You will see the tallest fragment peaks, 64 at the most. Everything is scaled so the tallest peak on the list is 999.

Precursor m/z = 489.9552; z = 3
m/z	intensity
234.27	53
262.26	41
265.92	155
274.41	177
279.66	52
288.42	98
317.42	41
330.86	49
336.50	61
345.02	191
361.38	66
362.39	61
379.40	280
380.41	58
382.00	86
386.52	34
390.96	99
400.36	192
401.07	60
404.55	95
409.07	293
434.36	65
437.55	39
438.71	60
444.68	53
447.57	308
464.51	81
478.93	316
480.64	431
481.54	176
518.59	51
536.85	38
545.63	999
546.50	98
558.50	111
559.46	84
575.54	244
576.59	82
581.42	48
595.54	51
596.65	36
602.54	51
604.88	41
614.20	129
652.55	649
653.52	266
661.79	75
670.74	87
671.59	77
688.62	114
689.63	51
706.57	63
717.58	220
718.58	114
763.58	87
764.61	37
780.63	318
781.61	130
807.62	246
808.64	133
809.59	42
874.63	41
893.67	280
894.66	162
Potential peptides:
1. KIHPVLQGMFGLK - 99%
Chemical formula: C69H114N18O15S
Precursor mass error: +0.4 ppm
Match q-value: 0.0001
Precursor neutral mass: 1466.844 Da
Fragment ions:
288.42  b5²⁺
317.42  y3
345.02  b6²⁺
361.38  b3-H2O
379.40  b3
380.41  b3+i
390.96  y7²⁺
409.07  b7²⁺
437.55  b8²⁺
447.57  y8²⁺
464.51  y4
545.63  y10²⁺
558.50  b5-NH3
575.54  b5
595.54  y5
614.20  y11²⁺
652.55  y6
653.52  y6+i
670.74  y12²⁺
688.62  b6
689.63  b6+i
780.63  y7
781.61  y7+i
893.67  y8
894.66  y8+i

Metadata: This sample is of Selaginella moellendorffii origin. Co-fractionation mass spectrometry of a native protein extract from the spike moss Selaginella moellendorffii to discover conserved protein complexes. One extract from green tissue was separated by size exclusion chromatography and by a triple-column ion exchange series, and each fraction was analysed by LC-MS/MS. Enzymatic digestion was performed using trypsin. Acquired on Orbitrap Fusion Lumos. The fragment scans are low resolution (about ±0.5 m/z).